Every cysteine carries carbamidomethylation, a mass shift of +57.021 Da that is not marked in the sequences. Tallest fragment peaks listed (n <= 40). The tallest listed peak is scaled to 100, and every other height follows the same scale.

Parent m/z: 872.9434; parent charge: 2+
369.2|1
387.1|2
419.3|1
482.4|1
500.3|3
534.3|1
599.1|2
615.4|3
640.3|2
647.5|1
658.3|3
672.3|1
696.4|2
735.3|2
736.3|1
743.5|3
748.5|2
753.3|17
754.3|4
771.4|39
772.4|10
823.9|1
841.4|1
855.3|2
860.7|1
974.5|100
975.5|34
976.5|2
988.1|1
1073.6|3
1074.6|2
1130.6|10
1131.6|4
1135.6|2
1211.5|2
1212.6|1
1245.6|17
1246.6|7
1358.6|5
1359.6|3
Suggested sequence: GDTLIDGVPETLDMLR
Conf.: 99%
PTMs: none; Calculated mass: 1743.8713 Da; From protein: phosphoglycolate phosphatase (KP509_22G080300, A0A8T2S6Q7); Protein positions: 92-107; Species: Ceratopteris richardii; Neutral mass: 1743.872 Da; Order not shown by the fragments: G1-L4, P9-R16
Ion assignments:
b5	500.3
b6	615.4
a8	743.5
b8-H2O	753.3
b8-H2O+i	754.3
b8	771.4
b8+i	772.4
y8	974.5
y8+i	975.5
y9	1073.6
y9+i	1074.6
y10	1130.6
y10+i	1131.6
y11	1245.6
y11+i	1246.6
y12	1358.6
y12+i	1359.6

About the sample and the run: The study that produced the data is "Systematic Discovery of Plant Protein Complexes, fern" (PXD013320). The sample analysed here came from Ceratopteris richardii. Recorded for this sample: run type: fraction series; material: frond extract; extract: native extract, size exclusion chromatography. Cleaved with trypsin. Acquisition instrument: Orbitrap Fusion. MS2 resolution: low (0.5 m/z tolerance).